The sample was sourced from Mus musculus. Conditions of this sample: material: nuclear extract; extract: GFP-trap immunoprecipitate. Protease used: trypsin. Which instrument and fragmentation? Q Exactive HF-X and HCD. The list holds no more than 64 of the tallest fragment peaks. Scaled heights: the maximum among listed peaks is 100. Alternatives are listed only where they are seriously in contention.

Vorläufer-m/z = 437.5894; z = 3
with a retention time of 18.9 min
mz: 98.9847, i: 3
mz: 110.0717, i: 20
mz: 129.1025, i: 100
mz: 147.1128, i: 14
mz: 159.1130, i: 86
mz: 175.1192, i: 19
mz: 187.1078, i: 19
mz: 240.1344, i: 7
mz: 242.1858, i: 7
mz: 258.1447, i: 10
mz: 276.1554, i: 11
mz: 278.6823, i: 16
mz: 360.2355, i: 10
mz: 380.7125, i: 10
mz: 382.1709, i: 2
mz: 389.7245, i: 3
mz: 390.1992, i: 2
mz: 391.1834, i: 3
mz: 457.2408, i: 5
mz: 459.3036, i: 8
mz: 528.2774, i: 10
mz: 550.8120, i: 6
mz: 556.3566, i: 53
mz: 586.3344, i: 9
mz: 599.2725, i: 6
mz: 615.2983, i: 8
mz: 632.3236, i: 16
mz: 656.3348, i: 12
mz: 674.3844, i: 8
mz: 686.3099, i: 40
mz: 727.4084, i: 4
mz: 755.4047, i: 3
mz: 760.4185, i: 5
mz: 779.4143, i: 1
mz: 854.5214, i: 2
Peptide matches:
  KEQAAQVPVKGR | 99%
Calculated monoisotopic mass: 1309.7466 Da
Backbone bonds with an ion: 8 of 11
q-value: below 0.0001
Protein: Protein PRRC2B (Prrc2b, Q7TPM1)
Protein positions: 898-909
Protein's organism: Mus musculus
Precursor neutral mass: 1309.746 Da
Order taken from the database: K1-E2, Q3-A4, K10-G11
What each peak is: y1 at 175.1192, y3 at 360.2355, y4 at 459.3036, y5 at 556.3566, y5(2+) at 278.6823, y8 at 854.5214, b2 at 258.1447, b4 at 457.2408, b5 at 528.2774, b6 at 656.3348, b7 at 755.4047, b2-H2O at 240.1344, a7 at 727.4084